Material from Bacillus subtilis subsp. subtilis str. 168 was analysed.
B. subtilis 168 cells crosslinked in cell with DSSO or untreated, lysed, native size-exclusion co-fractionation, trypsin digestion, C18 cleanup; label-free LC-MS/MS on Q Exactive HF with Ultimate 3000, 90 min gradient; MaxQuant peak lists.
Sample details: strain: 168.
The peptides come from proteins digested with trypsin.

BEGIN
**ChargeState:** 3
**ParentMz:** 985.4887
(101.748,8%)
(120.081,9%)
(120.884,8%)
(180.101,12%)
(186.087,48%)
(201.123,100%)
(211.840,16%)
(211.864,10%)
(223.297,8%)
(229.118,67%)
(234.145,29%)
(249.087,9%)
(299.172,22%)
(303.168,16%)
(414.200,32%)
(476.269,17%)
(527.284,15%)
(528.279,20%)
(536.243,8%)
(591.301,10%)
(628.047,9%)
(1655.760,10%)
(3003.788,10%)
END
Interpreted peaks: y2 234.145; y4 476.269; y5 591.301; b2 229.118; b4 414.200; b5 527.284; a2 201.123; internal GQ 186.087; internal IGQ 299.172
Ranked matches:
1. DIGQLALM[+15.9949]TIEVDQNIDDHILDELSK | toss-up, 60%
Precursor neutral mass: 2953.444 Da